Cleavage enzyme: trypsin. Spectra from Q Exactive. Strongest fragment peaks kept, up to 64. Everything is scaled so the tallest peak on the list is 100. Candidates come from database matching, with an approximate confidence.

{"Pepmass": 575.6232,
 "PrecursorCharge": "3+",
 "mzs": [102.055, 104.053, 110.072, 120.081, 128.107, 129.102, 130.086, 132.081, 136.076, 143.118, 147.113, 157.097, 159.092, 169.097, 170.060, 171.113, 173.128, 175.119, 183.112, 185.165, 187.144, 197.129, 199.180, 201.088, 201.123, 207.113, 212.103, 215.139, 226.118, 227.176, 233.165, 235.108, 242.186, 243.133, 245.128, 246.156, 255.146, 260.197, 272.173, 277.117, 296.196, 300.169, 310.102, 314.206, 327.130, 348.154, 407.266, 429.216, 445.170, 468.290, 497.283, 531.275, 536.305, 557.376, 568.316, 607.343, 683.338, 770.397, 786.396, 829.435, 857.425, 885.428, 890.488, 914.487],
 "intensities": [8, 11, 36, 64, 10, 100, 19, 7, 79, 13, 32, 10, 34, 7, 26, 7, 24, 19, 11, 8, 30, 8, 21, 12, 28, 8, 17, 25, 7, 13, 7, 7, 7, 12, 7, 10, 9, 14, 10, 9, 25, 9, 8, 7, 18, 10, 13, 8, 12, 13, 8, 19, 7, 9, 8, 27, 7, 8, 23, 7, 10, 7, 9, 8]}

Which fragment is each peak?
- 147.113: y1+
- 260.197: y2+
- 407.266: y3+
- 536.305: y4+
- 607.343: y5+
- 770.397: y6+
- 885.428: y7+
- 201.123: b2+
- 314.206: b3+
- 129.102: y1-H2O+
- 130.086: y1-NH3+
- 242.186: y2-H2O+
- 183.112: b2-H2O+
- 296.196: b3-H2O+
- 173.128: a2+
- 327.130: int DPN
- 348.154: int AEF
- 102.055: immonium E
- 120.081: immonium F
- 136.076: immonium Y

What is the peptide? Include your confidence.
VTILSDPNDYAEFLK - strong, 90%

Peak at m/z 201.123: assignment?
What appears at m/z 201.123 is b2+, namely the first 2 residues (VT), charge 1+.

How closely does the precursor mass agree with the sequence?
Theoretical m/z 575.6296; mass error -11.1 ppm.

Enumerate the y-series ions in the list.
y1, y2, y3, y4, y5, y6 and y7.

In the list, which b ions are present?
b2 and b3.